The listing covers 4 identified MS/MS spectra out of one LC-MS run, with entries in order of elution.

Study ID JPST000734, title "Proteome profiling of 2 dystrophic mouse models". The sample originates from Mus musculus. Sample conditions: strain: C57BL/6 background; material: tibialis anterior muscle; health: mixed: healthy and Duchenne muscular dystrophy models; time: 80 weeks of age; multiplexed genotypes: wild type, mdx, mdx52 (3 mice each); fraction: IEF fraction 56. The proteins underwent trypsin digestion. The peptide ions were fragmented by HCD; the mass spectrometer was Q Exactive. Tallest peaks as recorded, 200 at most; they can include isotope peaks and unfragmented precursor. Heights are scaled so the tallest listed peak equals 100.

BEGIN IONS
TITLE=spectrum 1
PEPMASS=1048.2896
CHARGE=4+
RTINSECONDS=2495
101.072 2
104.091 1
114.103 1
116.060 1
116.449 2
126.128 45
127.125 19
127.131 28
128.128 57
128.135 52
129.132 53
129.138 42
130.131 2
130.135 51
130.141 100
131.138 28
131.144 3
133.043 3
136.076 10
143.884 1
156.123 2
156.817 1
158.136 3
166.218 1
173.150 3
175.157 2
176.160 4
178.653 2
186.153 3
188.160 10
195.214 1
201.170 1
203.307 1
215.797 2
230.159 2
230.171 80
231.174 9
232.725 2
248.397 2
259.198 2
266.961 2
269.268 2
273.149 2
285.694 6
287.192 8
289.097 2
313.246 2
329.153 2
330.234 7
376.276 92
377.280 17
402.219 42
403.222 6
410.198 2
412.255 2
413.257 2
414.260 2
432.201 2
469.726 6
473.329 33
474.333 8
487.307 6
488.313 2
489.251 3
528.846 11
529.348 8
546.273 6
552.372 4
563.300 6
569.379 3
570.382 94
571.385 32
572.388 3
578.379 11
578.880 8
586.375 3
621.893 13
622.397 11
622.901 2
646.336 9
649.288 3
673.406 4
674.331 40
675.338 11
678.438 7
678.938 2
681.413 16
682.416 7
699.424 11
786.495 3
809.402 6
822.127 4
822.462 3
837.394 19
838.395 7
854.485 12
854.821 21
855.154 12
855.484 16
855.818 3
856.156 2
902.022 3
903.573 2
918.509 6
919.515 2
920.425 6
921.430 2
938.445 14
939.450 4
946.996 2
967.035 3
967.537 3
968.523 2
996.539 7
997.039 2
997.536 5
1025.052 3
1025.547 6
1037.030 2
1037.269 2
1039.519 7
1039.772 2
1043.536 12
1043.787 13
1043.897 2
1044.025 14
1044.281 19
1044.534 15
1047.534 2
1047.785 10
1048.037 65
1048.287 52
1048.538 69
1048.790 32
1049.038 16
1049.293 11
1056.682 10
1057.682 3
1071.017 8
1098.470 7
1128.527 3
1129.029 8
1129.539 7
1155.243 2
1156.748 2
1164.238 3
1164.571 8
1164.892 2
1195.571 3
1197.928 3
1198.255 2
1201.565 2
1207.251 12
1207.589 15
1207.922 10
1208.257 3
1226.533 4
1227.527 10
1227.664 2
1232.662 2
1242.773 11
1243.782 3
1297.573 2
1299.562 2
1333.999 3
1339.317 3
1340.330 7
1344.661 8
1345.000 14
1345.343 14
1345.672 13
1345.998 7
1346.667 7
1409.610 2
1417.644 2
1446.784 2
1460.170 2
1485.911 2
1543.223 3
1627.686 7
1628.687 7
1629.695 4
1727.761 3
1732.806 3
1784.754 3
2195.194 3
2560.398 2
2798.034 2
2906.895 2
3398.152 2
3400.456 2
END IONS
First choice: [TMT6plex]-GDSGQYTC[Carbamidomethyl]QATNDVGK[TMT6plex]DMC[Carbamidomethyl]SAQLSVK[TMT6plex]EPPK[TMT6plex] selected as M+2 (confidence 98%)
Modifications: a TMT 6/10/11-plex tag on the N-terminus, carbamidomethylation on C8, a TMT 6/10/11-plex tag on K16, carbamidomethylation on C19, a TMT 6/10/11-plex tag on K26 and a TMT 6/10/11-plex tag on K30; Calculated mass: 4187.1109 Da; Share of listed intensity explained: 78%; Protein's organism: Mus musculus; Precursor neutral mass: 4189.129 Da (M+2 peak)
Fragment matches: 101.072 is immonium Q; 126.128 is reporter ion; 127.125 is reporter ion; 127.131 is reporter ion; 128.128 is reporter ion; 128.135 is reporter ion; 129.132 is reporter ion; 129.138 is reporter ion; 130.131 is reporter ion; 130.135 is reporter ion; 130.141 is reporter ion; 131.138 is reporter ion; 131.144 is reporter ion; 133.043 is immonium C(cam); 136.076 is immonium Y; 230.171 is intact tag; 231.174 is intact tag isotope; 259.198 is a1; 285.694 is y3^2+; 287.192 is b1; 289.097 is C[Carbamidomethyl]Q internal; 376.276 is y1; 377.280 is y1 isotope; 402.219 is b2; 403.222 is b2 isotope; 473.329 is y2; 474.333 is y2 isotope; 487.307 is K[TMT6plex]E internal; 488.313 is K[TMT6plex]E internal isotope; 489.251 is b3; 528.846 is y5^2+; 529.348 is y5^2+ isotope; 546.273 is b4; 552.372 is y3-18; 569.379 is y6-18^2+; 570.382 is y3; 571.385 is y3 isotope; 572.388 is y3 2nd isotope; 578.379 is y6^2+; 578.880 is y6^2+ isotope; 586.375 is VK[TMT6plex]E internal; 621.893 is y7^2+; 622.397 is y7^2+ isotope; 622.901 is y7^2+ 2nd isotope; 646.336 is a5; 673.406 is SVK[TMT6plex]E internal; 674.331 is b5; 675.338 is b5 isotope; 678.438 is y8^2+; 678.938 is y8^2+ isotope; 681.413 is y4-18; 682.416 is y4-18 isotope; 699.424 is y4; 809.402 is a6; 837.394 is b6; 838.395 is b6 isotope; 854.485 is y17^3+; 854.821 is y17^3+ isotope; 855.154 is y17^3+ 2nd isotope; 855.484 is y17^3+ 3rd isotope; 920.425 is b7-18; 921.430 is b7-18 isotope; 938.445 is b7; 939.450 is b7 isotope; 967.035 is y13^2+; 967.537 is y13^2+ isotope; 1043.536 is precursor-17^4+; 1043.787 is precursor-17^4+ isotope; 1047.785 is precursor^4+; 1048.037 is precursor^4+ isotope; 1048.287 is precursor^4+ 2nd isotope; 1048.538 is precursor^4+ 3rd isotope; 1056.682 is y5; 1057.682 is y5 isotope; 1071.017 is b16^2+; 1098.470 is b8; 1128.527 is b17^2+; 1129.029 is b17^2+ isotope; 1129.539 is b17^2+ 2nd isotope; 1226.533 is b9; 1227.527 is b9 isotope; 1242.773 is y7; 1243.782 is y7 isotope; 1297.573 is b10; 1627.686 is b13; 1628.687 is b13 isotope; 1629.695 is b13 2nd isotope

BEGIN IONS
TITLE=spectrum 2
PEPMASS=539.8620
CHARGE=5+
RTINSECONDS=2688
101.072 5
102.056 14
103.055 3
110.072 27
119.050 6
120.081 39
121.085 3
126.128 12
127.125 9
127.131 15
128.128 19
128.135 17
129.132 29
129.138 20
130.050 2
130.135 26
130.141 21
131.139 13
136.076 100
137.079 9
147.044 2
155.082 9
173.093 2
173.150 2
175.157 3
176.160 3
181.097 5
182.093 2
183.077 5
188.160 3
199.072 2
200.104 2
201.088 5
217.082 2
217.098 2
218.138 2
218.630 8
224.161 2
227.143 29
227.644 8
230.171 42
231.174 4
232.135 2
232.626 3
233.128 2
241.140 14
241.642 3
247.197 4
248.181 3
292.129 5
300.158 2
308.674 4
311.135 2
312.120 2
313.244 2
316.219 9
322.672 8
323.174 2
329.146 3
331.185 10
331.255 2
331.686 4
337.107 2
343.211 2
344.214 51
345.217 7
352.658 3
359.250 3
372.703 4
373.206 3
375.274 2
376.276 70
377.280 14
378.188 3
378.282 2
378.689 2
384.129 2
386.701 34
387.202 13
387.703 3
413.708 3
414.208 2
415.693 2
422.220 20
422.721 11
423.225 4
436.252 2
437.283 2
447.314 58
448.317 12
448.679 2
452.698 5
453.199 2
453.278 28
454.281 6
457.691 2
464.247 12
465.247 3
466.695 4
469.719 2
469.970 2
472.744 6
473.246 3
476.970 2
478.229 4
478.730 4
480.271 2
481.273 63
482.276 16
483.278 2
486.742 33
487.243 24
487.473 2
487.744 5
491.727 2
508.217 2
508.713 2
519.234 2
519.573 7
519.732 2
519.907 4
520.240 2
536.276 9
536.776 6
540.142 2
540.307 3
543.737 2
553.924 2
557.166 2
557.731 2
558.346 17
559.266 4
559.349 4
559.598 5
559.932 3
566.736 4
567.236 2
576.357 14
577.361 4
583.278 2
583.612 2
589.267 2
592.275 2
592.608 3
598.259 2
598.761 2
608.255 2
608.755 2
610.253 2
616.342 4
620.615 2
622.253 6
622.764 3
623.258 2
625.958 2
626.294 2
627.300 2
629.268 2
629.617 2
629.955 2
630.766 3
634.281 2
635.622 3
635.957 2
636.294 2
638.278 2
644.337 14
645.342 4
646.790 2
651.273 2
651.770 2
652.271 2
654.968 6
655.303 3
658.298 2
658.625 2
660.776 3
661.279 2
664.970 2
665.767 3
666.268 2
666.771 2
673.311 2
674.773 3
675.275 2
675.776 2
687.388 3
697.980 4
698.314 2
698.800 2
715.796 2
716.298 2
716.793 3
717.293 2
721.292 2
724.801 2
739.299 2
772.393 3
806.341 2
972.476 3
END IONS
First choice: [TMT6plex]-NHYQAEVFSVNFAESEEAK[TMT6plex], carrying a calcium ion in place of two protons (+37.947 Da) at an undetermined site (confidence 90%)
Precursor neutral mass: 2694.274 Da
Fragment matches: 101.072 is immonium Q; 102.056 is immonium E; 110.072 is immonium H; 120.081 is immonium F; 121.085 is immonium F isotope; 126.128 is reporter ion; 127.125 is reporter ion; 127.131 is reporter ion; 128.128 is reporter ion; 128.135 is reporter ion; 129.132 is reporter ion; 129.138 is reporter ion; 130.135 is reporter ion; 130.141 is reporter ion; 131.139 is reporter ion; 136.076 is immonium Y; 137.079 is immonium Y isotope; 173.093 is AE-28 internal; 183.077 is AE-18 internal; 199.072 is ES-18 internal; 200.104 is QA internal; 201.088 is AE internal; 217.082 is ES internal; 224.161 is y2^2+; 230.171 is intact tag; 231.174 is intact tag isotope; 232.135 is b2-18^2+; 232.626 is b2-17^2+; 241.140 is b2^2+; 241.642 is b2^2+ isotope; 292.129 is YQ internal; 300.158 is AEV internal; 311.135 is QAE-18 internal; 316.219 is a1; 322.672 is b3^2+; 323.174 is b3^2+ isotope; 329.146 is QAE internal; 344.214 is b1; 345.217 is b1 isotope; 359.250 is y1-17; 376.276 is y1; 377.280 is y1 isotope; 378.188 is b4-17^2+; 378.282 is y1 2nd isotope; 378.689 is b4-17^2+ isotope; 386.701 is b4^2+; 387.202 is b4^2+ isotope; 387.703 is b4^2+ 2nd isotope; 413.708 is b5-17^2+; 414.208 is b5-17^2+ isotope; 415.693 is y5^2+; 422.220 is b5^2+; 422.721 is b5^2+ isotope; 423.225 is b5^2+ 2nd isotope; 447.314 is y2; 448.317 is y2 isotope; 453.278 is a2; 454.281 is a2 isotope; 464.247 is b2-17; 465.247 is b2-17 isotope; 478.229 is b6-17^2+; 478.730 is b6-17^2+ isotope; 481.273 is b2; 482.276 is b2 isotope; 483.278 is b2 2nd isotope; 486.742 is b6^2+; 487.243 is b6^2+ isotope; 487.744 is b6^2+ 2nd isotope; 536.276 is b7^2+; 536.776 is b7^2+ isotope; 558.346 is y3-18; 559.349 is y3-18 isotope; 576.357 is y3; 577.361 is y3 isotope; 589.267 is y8^2+; 616.342 is a3; 644.337 is b3; 645.342 is b3 isotope; 772.393 is b4; 972.476 is b6

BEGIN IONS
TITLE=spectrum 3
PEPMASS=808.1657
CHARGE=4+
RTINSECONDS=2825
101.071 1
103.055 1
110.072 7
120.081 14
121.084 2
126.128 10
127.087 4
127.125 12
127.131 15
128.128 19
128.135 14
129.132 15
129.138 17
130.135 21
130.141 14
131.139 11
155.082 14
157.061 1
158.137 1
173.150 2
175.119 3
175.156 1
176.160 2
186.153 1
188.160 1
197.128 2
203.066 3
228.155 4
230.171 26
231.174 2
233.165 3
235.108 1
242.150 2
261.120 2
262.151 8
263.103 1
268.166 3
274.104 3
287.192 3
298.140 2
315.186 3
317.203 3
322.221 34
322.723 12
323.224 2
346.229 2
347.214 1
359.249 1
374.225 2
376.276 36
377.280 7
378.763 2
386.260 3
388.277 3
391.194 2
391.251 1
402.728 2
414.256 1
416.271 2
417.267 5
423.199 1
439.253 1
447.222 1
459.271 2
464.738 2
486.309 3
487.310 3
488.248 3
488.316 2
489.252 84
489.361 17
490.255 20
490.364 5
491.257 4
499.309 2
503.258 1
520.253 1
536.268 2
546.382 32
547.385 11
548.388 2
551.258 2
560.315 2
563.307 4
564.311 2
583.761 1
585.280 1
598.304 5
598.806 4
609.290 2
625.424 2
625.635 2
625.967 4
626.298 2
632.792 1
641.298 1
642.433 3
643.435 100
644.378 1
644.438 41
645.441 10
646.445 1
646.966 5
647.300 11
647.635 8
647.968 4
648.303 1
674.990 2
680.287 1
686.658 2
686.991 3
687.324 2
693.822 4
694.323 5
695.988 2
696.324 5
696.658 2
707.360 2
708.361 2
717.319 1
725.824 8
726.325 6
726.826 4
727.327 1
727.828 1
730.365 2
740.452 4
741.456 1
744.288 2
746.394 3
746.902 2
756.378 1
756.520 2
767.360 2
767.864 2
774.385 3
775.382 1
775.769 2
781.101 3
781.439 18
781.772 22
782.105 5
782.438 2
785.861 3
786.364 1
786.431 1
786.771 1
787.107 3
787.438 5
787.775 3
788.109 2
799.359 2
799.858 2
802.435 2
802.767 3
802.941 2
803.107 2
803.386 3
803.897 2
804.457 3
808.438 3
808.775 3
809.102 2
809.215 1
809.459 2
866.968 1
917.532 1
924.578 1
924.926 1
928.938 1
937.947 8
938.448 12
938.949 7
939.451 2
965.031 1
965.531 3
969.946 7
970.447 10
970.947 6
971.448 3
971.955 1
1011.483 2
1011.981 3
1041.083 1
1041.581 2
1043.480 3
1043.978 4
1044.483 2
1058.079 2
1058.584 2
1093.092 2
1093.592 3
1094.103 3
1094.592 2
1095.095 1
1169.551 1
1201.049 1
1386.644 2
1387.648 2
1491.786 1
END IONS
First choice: [TMT6plex]-GSDPSTHQRPPSEM[Oxidation]ADFLSDAIPGLK[TMT6plex] selected as M+2 (confidence 90%)
Modifications: a TMT 6/10/11-plex tag on the N-terminus, oxidation on M14 and a TMT 6/10/11-plex tag on K26; Calculated mass: 3226.6334 Da; Share of listed intensity explained: 70%; Protein's organism: Mus musculus; Precursor neutral mass: 3228.634 Da (M+2 peak)
Fragment matches: 101.071 is immonium Q; 110.072 is immonium H; 120.081 is immonium F; 121.084 is immonium F isotope; 126.128 is reporter ion; 127.087 is PG-28 internal; 127.125 is reporter ion; 127.131 is reporter ion; 128.128 is reporter ion; 128.135 is reporter ion; 129.132 is reporter ion; 129.138 is reporter ion; 130.135 is reporter ion; 130.141 is reporter ion; 131.139 is reporter ion; 155.082 is PG internal; 203.066 is SD internal; 230.171 is intact tag; 231.174 is intact tag isotope; 235.108 is DF-28 internal; 263.103 is DF internal; 268.166 is IPG internal; 274.104 is SDA internal; 287.192 is b1; 322.221 is y4^2+; 322.723 is y4^2+ isotope; 323.224 is y4^2+ 2nd isotope; 346.229 is a2; 359.249 is y1-17; 374.225 is b2; 376.276 is y1; 377.280 is y1 isotope; 378.763 is y5^2+; 423.199 is PSTH internal; 447.222 is b7-18^2+; 489.252 is b3; 489.361 is y2; 490.255 is b3 isotope; 490.364 is y2 isotope; 491.257 is b3 2nd isotope; 520.253 is b8^2+; 546.382 is y3; 547.385 is y3 isotope; 548.388 is y3 2nd isotope; 551.258 is PSTHQ internal; 598.304 is b9^2+; 598.806 is b9^2+ isotope; 625.424 is y4-18; 643.435 is y4; 644.438 is y4 isotope; 645.441 is y4 2nd isotope; 646.445 is y4 3rd isotope; 646.966 is b16^3+; 647.300 is b16^3+ isotope; 647.635 is b16^3+ 2nd isotope; 647.968 is b16^3+ 3rd isotope; 695.988 is b17^3+; 696.324 is b17^3+ isotope; 696.658 is b17^3+ 2nd isotope; 707.360 is PSTHQR internal; 708.361 is PSTHQR internal isotope; 730.365 is b12-17^2+; 746.394 is a6; 756.378 is b6-18; 756.520 is y5; 774.385 is b6; 775.382 is b6 isotope; 924.578 is y7-18; 969.946 is b16^2+; 970.447 is b16^2+ isotope; 970.947 is b16^2+ 2nd isotope; 971.448 is b16^2+ 3rd isotope; 1043.480 is b17^2+; 1043.978 is b17^2+ isotope; 1044.483 is b17^2+ 2nd isotope; 1201.049 is b20^2+

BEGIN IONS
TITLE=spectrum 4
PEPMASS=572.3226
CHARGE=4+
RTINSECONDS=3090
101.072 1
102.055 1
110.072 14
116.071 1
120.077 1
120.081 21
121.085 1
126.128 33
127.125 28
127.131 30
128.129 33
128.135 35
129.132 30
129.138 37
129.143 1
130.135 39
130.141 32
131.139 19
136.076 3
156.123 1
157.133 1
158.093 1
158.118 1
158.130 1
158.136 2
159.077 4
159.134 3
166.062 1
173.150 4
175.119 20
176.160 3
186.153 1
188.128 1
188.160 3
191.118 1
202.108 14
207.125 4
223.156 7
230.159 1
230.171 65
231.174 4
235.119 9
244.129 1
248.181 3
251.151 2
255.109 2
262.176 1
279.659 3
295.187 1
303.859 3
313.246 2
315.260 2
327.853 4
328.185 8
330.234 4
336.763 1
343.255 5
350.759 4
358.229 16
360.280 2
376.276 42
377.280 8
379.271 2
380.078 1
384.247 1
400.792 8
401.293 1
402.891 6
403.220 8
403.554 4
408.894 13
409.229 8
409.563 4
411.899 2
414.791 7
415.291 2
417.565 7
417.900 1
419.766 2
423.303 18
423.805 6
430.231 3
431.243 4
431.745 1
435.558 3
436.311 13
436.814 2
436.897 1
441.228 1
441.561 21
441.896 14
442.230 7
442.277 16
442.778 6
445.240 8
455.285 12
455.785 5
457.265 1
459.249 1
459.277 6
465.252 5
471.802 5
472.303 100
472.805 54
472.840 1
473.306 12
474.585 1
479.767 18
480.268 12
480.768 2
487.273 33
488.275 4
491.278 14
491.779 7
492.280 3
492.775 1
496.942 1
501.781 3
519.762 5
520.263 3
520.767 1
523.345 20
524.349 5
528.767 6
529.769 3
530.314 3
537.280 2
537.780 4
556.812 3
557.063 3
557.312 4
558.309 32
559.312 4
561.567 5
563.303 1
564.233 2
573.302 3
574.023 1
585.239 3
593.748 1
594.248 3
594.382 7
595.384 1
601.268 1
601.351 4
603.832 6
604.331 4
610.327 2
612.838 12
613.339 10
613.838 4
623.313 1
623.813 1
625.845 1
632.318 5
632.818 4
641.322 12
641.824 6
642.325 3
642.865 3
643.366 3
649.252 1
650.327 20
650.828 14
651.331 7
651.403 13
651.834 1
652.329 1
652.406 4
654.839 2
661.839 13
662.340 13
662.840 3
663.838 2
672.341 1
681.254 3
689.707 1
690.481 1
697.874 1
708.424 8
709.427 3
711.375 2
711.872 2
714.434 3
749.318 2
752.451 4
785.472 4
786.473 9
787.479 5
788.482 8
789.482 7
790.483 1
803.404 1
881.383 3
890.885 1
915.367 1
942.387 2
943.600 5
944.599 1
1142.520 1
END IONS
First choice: [TMT6plex]-LK[TMT6plex]GADPEDVITGAFK[TMT6plex] plus a calcium ion in place of two protons (+37.947 Da), site not determined (confidence 90%)
Precursor neutral mass: 2285.261 Da
Fragment matches: 120.081 is immonium F; 121.085 is immonium F isotope; 126.128 is reporter ion; 127.125 is reporter ion; 127.131 is reporter ion; 128.129 is reporter ion; 128.135 is reporter ion; 129.132 is reporter ion; 129.138 is reporter ion; 129.143 is reporter ion; 130.135 is reporter ion; 130.141 is reporter ion; 131.139 is reporter ion; 230.171 is intact tag; 231.174 is intact tag isotope; 262.176 is y2^2+; 315.260 is a1; 328.185 is DVI internal; 343.255 is b1; 350.759 is b2^2+; 376.276 is y1; 377.280 is y1 isotope; 379.271 is b3^2+; 380.078 is DPE[Cation:Ca] internal; 414.791 is b4^2+; 415.291 is b4^2+ isotope; 472.303 is b5^2+; 472.805 is b5^2+ isotope; 473.306 is b5^2+ 2nd isotope; 523.345 is y2; 524.349 is y2 isotope; 594.382 is y3; 595.384 is y3 isotope; 601.351 is K[TMT6plex]GAD internal; 623.813 is y9^2+; 651.403 is y4; 652.406 is y4 isotope; 661.839 is b8^2+; 662.340 is b8^2+ isotope; 662.840 is b8^2+ 2nd isotope; 672.341 is y10^2+; 711.375 is b9^2+; 711.872 is b9^2+ isotope; 752.451 is y5; 943.600 is b5; 944.599 is b5 isotope